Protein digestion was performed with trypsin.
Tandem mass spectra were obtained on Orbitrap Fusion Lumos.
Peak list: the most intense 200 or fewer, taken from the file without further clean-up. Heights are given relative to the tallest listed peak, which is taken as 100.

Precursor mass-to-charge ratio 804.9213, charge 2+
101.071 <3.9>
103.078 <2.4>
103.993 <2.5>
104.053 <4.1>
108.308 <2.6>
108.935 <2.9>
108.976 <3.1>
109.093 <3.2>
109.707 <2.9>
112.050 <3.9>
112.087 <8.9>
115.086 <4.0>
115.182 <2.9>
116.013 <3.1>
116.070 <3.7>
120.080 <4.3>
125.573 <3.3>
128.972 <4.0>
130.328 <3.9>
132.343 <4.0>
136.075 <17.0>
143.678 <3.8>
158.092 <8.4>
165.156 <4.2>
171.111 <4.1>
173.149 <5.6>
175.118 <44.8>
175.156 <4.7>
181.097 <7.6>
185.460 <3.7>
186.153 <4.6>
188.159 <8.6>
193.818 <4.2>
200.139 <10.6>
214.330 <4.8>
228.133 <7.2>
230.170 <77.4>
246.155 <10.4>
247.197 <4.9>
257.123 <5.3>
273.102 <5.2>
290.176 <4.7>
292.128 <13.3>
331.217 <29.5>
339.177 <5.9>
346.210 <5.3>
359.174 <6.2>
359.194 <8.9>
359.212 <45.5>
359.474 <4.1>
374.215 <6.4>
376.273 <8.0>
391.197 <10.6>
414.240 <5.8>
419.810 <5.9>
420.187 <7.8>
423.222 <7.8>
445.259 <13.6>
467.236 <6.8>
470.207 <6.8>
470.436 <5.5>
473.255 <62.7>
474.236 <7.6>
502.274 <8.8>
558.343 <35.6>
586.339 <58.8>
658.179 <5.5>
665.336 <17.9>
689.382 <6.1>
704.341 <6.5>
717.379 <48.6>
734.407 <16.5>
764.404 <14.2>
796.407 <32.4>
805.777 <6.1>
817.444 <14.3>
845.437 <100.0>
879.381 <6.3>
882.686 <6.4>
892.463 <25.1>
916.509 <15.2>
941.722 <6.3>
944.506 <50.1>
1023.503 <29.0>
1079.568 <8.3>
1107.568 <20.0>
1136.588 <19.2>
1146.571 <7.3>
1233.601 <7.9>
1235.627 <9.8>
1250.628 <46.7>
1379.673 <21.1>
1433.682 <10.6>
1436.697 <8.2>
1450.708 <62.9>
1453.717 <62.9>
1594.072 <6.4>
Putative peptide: (tmt)-ENLMQVYQQAR - 99%
Modified residues: a TMT 6/10/11-plex tag on the N-terminus
Molecular formula: C66[13C]4H114N19[15N]O21S
Theoretical neutral mass: 1607.8293 Da
Error: -0.8 ppm
Matched intensity: 69%
Bonds covered: 10 of 10
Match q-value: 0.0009
Specificity: one end was not made by the enzyme
Stretches of unproven order: none
Ions assigned:
m/z 845.44: b(5)
m/z 230.17: intact tag
m/z 473.26: b(2)
m/z 586.34: b(3)
m/z 944.51: b(6)
m/z 717.38: b(4)
m/z 1250.63: y(10)
m/z 359.21: b(1)
m/z 175.12: y(1)
m/z 558.34: a(3)
m/z 796.41: prec-NH3^2+
m/z 331.22: a(1)
m/z 1023.50: y(8)
m/z 892.46: y(7)
m/z 1107.57: b(7)
m/z 1136.59: y(9)
m/z 665.34: y(5)
m/z 136.08: immonium Y
m/z 916.51: a(6)
m/z 817.44: a(5)
m/z 764.40: y(6)
m/z 445.26: a(2)
m/z 292.13: int. YQ
m/z 391.20: int. QVY
m/z 200.14: int. NL-CO
m/z 246.16: y(2)
m/z 1235.63: b(8)
m/z 112.09: immonium R-NH3
m/z 502.27: y(4)
m/z 158.09: y(1)-NH3
m/z 1079.57: a(7)
m/z 1233.60: y(10)-NH3
m/z 420.19: int. YQQ
m/z 228.13: int. NL
m/z 374.22: y(3)
m/z 359.17: int. NLM
m/z 689.38: a(4)
m/z 257.12: int. QQ
m/z 104.05: immonium M
m/z 101.07: immonium Q